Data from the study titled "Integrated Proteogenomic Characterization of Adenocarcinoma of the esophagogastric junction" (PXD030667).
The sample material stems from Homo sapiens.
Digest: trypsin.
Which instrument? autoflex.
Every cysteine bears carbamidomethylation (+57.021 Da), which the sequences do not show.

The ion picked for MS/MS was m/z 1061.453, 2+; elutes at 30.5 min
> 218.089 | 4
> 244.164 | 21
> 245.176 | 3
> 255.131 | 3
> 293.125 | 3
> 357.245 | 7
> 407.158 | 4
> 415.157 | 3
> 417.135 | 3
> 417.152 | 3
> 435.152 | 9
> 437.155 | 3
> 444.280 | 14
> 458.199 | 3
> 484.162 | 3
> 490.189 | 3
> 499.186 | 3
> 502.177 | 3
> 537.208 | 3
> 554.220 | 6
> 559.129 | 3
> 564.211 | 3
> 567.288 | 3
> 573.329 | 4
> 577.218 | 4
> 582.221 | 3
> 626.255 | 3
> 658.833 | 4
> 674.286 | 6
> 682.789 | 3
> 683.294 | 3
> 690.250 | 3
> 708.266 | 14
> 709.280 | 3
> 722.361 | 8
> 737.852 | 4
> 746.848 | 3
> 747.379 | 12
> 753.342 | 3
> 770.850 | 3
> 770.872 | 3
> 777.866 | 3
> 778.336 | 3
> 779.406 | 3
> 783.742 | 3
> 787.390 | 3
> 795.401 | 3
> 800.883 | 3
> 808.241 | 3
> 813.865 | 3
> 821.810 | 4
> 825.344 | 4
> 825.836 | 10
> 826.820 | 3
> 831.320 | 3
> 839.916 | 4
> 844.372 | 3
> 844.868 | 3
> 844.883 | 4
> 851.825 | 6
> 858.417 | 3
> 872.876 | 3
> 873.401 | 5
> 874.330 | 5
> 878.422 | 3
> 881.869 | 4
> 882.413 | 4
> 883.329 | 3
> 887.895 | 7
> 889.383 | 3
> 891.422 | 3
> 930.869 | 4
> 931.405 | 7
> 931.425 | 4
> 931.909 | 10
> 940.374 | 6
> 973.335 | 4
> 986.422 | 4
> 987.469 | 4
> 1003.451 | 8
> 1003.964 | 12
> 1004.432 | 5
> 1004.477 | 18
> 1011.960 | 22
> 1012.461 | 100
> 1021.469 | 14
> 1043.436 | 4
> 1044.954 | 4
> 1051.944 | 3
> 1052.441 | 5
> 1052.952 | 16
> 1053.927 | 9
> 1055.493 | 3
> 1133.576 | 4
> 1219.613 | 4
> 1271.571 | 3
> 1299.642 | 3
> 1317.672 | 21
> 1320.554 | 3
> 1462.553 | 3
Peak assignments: 244.16 is y2; 357.25 is y3; 444.28 is y4; 573.33 is y5; 747.38 is y7; 1004.48 is y9; 1219.61 is y11; 658.83 is y12²⁺; 770.85 is y14²⁺; 844.37 is y15²⁺; 887.90 is y16²⁺; 931.41 is y17²⁺; 435.15 is b4; 582.22 is b5; 1462.55 is b13; 883.33 is b16²⁺; 858.42 is y8-H2O; 987.47 is y9-NH3; 1299.64 is y12-NH3; 795.40 is y15-H3PO4²⁺; 882.41 is y17-H3PO4²⁺; 417.15 is b4-H2O; 564.21 is b5-H2O; 708.27 is b7-H3PO4; 682.79 is b13-H3PO4²⁺; 831.32 is b15-NH3²⁺; 874.33 is b16-H2O²⁺; 930.87 is b17-H2O²⁺; 407.16 is a4; 1012.46 is p-H3PO4²⁺; 1052.44 is p-H2O²⁺; 1052.95 is p-NH3²⁺; 683.29 is b13-H3PO4²⁺+i; 844.87 is y15²⁺+i; 931.91 is y17²⁺+i
Putative peptide: MESSFGS[+79.9663]PSKQESSESLPK - almost certain
Modified residues: phosphorylation on S7 | Matched intensity: 51% | Backbone bonds with an ion: 13 of 18 | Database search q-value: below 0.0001 | From protein: Activating transcription factor 7-interacting protein 1 (ATF7IP, Q6VMQ6) | Neutral mass: 2120.891 Da | Order not shown by the fragments: M1-E2, G6-S7, S9-K10, Q11-E12, P18-K19